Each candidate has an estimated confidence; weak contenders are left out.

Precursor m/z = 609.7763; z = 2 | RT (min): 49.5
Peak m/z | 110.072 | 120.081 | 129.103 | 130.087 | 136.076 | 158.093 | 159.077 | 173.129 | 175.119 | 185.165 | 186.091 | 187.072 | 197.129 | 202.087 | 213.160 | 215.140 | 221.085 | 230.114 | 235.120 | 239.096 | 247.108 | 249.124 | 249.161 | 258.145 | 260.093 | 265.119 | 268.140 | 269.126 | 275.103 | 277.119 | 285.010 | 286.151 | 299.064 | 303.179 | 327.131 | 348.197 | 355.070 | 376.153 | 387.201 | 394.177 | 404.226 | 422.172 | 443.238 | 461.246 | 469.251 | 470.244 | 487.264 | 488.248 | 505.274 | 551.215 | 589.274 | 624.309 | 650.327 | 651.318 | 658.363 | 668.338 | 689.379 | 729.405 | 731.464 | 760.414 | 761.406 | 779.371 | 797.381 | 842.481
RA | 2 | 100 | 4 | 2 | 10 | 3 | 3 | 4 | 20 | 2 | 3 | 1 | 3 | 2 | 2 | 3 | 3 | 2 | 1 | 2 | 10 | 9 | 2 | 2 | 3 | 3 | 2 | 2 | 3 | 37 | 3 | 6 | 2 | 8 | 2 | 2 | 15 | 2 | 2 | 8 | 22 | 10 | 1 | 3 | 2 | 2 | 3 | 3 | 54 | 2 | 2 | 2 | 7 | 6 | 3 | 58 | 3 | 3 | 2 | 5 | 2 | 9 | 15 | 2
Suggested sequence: (-17.03)-QYFEYTTQR - high
Formula: C56H75N13O18
Monoisotopic mass: 1217.5353 Da
Backbone bonds with an ion: 7 of 8
From protein: Polypeptide N-acetylgalactosaminyltransferase 6 (GALNT6, Q8NCL4)
Protein positions: 534-542
Observed mass: 1217.538 Da
Stretches of unproven order: Q1-Y2
Peak identities:
imm F: 120.081
imm Y: 136.076
y1-NH3+: 158.093
y1+: 175.119
internal-TQ: 230.114
a2+: 247.108
internal-FE-CO: 249.124
internal-YT: 265.119
b2+: 275.103
internal-FE: 277.119
y2-NH3+: 286.151
y2+: 303.179
y3-NH3+: 387.201
a3+: 394.177
y3+: 404.226
b3+: 422.172
y4-H2O+: 487.264
y4-NH3+: 488.248
y4+: 505.274
b4+: 551.215
y5-H2O+: 650.327
y5-NH3+: 651.318
y5+: 668.338
y6-H2O+: 779.371
y6+: 797.381

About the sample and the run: The sample derives from Homo sapiens. Fragment ions were generated by HCD.